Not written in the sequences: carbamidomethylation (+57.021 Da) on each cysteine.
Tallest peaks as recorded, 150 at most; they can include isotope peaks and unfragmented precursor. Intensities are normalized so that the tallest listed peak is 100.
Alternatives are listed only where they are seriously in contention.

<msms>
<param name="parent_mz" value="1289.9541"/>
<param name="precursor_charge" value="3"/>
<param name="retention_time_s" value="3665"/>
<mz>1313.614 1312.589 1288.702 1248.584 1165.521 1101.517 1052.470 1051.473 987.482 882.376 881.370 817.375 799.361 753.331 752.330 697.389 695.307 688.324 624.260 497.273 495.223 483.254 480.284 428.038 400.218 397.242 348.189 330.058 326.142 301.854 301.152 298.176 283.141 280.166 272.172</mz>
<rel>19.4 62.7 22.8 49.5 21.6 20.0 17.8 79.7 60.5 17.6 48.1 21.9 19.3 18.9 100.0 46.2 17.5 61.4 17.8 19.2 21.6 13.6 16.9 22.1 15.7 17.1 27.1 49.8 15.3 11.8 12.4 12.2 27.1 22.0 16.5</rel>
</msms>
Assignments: y3 348.189, y4 495.223, y6 695.307, y7 752.330, y8 881.370, y10 1051.473, y11 1165.521, y12 1312.589, b3 301.152, b5 497.273, b7 697.389, y7-CH4SO 688.324, y8-CH4SO 817.375, y10-CH4SO 987.482, y11-CH4SO 1101.517, y12-CH4SO 1248.584, b3-H2O 283.141, int PVT-H2O 280.166, int PVT 298.176, y7 iso1 753.331, y8 iso1 882.376, y10 iso1 1052.470
Leading candidate: DGKPVTVTVELQQSNQTQVDSSTIFNGIEGAEM(ox)SNK (90%)
Modified residues: oxidation on M33; Elemental formula: C161H263N45O63S; Precursor error: -1.9 ppm; Intensity explained: 75%; Backbone bonds with an ion: 11 of 35; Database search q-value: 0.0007; Neutral mass: 3866.840 Da

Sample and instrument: Taxon: Klebsiella pneumoniae. Experimental condition: extract: phosphopeptide enrichment. The peptides result from digestion with trypsin. The instrument was TripleTOF 5600.